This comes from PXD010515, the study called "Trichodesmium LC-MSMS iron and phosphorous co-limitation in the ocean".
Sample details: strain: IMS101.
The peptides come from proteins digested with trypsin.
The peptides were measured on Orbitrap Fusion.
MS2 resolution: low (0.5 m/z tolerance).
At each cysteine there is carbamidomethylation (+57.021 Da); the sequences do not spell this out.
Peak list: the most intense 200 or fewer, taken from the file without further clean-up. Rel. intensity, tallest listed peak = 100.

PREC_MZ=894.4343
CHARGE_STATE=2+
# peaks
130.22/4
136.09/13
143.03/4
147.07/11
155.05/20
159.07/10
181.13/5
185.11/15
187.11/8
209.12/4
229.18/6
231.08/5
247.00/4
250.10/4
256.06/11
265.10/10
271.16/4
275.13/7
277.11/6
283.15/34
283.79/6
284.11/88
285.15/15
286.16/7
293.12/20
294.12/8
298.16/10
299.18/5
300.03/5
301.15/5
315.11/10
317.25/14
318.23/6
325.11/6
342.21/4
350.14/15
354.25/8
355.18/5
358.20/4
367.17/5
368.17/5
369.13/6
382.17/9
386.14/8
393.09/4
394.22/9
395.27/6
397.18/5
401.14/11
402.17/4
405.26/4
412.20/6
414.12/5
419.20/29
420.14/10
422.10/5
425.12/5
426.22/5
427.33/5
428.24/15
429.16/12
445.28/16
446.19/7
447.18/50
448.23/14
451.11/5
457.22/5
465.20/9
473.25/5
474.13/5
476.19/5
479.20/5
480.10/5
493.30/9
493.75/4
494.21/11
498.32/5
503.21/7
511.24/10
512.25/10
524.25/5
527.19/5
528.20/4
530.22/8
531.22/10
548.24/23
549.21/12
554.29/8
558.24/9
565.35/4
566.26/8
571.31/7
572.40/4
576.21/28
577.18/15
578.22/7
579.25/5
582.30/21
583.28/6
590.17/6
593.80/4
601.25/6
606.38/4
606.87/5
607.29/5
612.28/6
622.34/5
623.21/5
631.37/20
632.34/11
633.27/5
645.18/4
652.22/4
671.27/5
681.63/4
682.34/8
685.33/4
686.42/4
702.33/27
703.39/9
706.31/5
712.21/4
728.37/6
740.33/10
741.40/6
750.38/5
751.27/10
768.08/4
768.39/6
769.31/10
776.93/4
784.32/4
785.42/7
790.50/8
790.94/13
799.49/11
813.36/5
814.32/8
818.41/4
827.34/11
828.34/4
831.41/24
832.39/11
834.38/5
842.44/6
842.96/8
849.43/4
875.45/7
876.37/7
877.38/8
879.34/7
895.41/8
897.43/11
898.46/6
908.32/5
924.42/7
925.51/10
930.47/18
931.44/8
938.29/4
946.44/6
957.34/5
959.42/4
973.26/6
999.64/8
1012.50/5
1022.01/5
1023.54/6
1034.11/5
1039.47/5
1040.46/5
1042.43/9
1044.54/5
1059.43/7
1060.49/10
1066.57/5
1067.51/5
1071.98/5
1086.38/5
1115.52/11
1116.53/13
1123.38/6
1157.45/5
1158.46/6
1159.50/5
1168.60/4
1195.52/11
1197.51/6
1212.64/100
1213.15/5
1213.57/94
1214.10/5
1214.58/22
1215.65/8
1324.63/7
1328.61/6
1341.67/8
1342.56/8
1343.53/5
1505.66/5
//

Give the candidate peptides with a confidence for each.
PGEYEPGQVEAWQGLK - 99%

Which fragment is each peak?
imm(Y) at 136.09; y1 at 147.07; b2 at 155.05; imm(W) at 159.07; a3 at 256.06; b3 at 284.11; y3 at 317.25; a4 at 419.20; y4-NH3 at 428.24; y4 at 445.28; b4 at 447.18; b4 isotope at 448.23; a5 at 548.24; b5-H2O at 558.24; b5 at 576.21; y5 at 631.37; y5 isotope at 632.34; y6-NH3 at 685.33; y6 or a7 at 702.33; b7-H2O at 712.21; y7 at 831.41; y7 isotope at 832.39; y8 at 930.47; y8 isotope at 931.44; b9 at 957.34; b10 at 1086.38; y10 at 1115.52; b11 at 1157.45; y11 at 1212.64; y12-NH3 at 1324.63; y12 at 1341.67; y12 isotope at 1342.56

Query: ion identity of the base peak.
It is y11 at m/z 1212.64: the last 11 residues (PGQVEAWQGLK), charge 1+.

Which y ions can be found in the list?
y1, y3, y4, y5, y7, y8, y10, y11 and y12.